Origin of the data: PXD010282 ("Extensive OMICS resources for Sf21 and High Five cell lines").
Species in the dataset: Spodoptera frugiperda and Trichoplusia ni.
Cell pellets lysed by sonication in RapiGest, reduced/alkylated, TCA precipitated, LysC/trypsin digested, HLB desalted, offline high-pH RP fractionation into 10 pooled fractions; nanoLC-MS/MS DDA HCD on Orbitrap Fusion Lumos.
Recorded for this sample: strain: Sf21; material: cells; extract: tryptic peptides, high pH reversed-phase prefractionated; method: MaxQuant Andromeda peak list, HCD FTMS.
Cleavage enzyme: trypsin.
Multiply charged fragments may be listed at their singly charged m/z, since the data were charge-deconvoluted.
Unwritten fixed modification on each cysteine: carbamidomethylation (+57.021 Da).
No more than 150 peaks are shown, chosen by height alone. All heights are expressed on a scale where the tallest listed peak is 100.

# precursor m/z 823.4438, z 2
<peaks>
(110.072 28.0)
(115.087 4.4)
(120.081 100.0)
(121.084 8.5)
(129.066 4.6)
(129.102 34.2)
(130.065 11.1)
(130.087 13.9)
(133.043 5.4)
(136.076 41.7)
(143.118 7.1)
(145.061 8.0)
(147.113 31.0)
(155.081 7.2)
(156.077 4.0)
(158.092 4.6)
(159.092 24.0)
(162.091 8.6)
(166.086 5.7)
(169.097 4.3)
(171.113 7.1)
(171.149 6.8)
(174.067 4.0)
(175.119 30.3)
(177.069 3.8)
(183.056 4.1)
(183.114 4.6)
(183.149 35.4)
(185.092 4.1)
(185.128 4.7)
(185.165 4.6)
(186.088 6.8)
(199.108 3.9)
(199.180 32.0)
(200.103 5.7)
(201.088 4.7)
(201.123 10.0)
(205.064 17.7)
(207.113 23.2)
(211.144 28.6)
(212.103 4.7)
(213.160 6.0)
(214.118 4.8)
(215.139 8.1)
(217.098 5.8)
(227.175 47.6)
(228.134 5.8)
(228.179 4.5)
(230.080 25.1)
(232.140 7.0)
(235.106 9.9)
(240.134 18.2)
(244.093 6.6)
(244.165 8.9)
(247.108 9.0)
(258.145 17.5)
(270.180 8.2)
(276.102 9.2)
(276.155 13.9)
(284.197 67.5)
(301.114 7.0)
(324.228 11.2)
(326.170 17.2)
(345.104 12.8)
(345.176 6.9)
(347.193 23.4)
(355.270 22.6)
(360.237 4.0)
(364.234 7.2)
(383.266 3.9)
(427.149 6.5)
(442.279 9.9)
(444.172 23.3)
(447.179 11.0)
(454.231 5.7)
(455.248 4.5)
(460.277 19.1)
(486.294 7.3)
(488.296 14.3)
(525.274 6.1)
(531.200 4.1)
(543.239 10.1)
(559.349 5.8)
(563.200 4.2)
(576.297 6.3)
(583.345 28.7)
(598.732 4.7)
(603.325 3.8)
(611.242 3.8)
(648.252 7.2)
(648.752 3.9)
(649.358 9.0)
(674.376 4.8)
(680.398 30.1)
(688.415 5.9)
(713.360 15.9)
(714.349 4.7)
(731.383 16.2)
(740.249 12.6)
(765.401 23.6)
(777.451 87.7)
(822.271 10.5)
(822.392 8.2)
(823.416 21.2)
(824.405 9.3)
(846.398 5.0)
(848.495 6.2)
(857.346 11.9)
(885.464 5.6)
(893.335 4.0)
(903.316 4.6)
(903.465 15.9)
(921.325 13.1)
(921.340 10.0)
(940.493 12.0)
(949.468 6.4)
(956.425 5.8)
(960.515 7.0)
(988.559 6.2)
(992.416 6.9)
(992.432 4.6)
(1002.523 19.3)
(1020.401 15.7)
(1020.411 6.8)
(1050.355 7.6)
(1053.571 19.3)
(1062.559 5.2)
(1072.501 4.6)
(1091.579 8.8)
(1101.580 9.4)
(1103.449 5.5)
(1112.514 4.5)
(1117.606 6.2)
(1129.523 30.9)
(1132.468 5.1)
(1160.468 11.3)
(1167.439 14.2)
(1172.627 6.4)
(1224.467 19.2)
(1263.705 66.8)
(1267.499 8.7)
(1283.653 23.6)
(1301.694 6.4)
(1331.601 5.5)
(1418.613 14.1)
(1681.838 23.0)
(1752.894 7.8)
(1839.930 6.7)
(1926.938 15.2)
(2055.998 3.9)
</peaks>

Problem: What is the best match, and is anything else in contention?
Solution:
  GSLSPIDQAPPPPLEK, probability 99%

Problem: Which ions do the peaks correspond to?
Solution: y1 at 147.113, y2 at 276.155, y4 at 486.294, y5 at 583.345, y6 at 680.398, y7 at 777.451, y8 at 848.495, y10 at 1091.579, b2 at 145.061, b3 at 258.145, b4 at 345.176, y1-H2O at 129.102, y1-NH3 at 130.087, b3-H2O at 240.134, b10-NH3 at 949.468